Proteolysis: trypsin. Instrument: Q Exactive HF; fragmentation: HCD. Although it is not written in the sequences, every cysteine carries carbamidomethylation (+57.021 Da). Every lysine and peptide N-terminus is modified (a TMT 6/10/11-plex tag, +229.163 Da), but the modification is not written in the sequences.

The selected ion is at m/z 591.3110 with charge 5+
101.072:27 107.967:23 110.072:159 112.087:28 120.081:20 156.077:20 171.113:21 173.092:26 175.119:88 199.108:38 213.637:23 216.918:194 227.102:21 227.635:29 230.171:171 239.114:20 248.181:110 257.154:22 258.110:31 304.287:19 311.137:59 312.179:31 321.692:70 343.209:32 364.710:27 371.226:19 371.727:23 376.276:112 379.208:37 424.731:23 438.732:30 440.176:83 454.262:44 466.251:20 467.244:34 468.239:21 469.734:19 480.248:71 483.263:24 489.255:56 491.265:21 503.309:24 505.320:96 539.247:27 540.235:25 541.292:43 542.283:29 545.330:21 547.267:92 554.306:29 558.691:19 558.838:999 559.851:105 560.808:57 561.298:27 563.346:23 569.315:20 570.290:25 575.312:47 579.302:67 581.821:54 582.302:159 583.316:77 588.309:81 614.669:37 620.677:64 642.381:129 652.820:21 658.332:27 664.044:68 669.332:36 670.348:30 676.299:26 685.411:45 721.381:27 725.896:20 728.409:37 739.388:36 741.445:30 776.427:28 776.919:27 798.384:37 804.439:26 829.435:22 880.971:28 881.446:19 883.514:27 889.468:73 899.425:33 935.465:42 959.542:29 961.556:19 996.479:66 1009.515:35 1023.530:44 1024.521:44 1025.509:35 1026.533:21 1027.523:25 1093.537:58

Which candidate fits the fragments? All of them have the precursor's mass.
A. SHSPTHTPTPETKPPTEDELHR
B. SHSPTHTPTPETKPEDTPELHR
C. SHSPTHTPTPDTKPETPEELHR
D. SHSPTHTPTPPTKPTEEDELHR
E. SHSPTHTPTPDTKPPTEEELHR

Option A.

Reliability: 0.99
Fragment ions: 110.07 -> immonium H; 112.09 -> immonium R-17; 175.12 -> y(1); 227.64 -> b(2)(2+); 230.17 -> cleaved tag; 312.18 -> y(2); 438.73 -> b(6)(2+); 454.26 -> b(2); 480.25 -> b(7)-18(2+); 489.26 -> b(7)(2+); 540.24 -> internal-PPTED; 541.29 -> b(3); 547.27 -> y(9)(2+); 554.31 -> y(4); 579.30 -> b(9)-18(2+); 588.31 -> b(9)(2+); 620.68 -> b(13)(3+); 669.33 -> y(5); 685.41 -> internal-PETK; 721.38 -> b(5)-18; 725.90 -> y(10)(2+); 739.39 -> b(5); 776.43 -> y(11)(2+); 798.38 -> y(6); 883.51 -> internal-PTPETK; 889.47 -> y(13)(2+); 899.43 -> y(7); 996.48 -> y(8); 1093.54 -> y(9)